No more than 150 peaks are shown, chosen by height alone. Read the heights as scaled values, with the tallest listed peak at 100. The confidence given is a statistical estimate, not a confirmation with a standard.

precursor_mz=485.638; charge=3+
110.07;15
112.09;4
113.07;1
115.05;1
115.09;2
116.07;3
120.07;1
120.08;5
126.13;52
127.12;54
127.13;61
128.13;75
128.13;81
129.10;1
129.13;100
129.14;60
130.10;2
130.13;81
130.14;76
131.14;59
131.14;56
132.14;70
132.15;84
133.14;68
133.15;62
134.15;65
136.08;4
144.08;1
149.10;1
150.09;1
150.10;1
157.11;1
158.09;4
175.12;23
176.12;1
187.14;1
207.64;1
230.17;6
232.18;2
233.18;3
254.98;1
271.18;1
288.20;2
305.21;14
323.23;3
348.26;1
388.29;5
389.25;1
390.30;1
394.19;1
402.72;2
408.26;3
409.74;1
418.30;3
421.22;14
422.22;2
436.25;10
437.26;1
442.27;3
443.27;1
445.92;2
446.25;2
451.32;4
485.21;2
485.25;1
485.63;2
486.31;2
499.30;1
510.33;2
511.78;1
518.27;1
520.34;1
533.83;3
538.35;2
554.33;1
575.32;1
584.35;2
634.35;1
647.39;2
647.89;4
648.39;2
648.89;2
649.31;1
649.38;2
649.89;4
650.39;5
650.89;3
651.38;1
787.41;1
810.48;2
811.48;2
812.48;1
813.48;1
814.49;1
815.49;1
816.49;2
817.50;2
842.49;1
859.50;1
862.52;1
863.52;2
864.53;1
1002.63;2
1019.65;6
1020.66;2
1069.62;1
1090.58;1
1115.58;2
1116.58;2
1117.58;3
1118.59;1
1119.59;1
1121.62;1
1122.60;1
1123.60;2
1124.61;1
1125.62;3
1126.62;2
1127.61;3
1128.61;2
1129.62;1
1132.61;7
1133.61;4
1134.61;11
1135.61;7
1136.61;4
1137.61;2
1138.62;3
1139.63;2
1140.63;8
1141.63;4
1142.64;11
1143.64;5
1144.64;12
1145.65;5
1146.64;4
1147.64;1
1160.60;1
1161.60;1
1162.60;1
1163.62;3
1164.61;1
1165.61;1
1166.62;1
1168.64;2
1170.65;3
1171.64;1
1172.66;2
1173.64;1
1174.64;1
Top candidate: [TMTpro]-MPTK[TMTpro]TLR, very strong, 98%
Cleavages seen: 5 of 6
Organism: Homo sapiens
Measured neutral mass: 1453.892 Da
Stretches of unproven order: P2-T3
Annotation: 112.09 is Imm-R-NH3, 126.13 is tag reporter, 127.12 is tag reporter, 127.13 is tag reporter, 128.13 is tag reporter, 128.13 is tag reporter, 129.13 is tag reporter, 129.14 is tag reporter, 130.13 is tag reporter, 130.14 is tag reporter, 131.14 is tag reporter, 131.14 is tag reporter, 132.14 is tag reporter, 132.15 is tag reporter, 133.14 is tag reporter, 133.15 is tag reporter, 134.15 is tag reporter, 157.11 is y(1)-H2O, 158.09 is y(1)-NH3, 175.12 is y(1), 176.12 is y(1) isotope, 271.18 is y(2)-NH3, 288.20 is y(2), 305.21 is intact tag, 389.25 is y(3), 408.26 is a(1), 436.25 is b(1), 437.26 is b(1) isotope, 485.63 is p+++, 510.33 is y(6)++, 533.83 is b(4)++, 584.35 is b(5)++, 634.35 is b(3), 1002.63 is y(6)-NH3, 1019.65 is y(6), 1020.66 is y(6) isotope

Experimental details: Organism of origin: Homo sapiens. The sample: strain: LNCaP; material: nuclear lysate. The enzyme used for digestion was trypsin. Fragmentation: HCD; instrument: Orbitrap Exploris 480.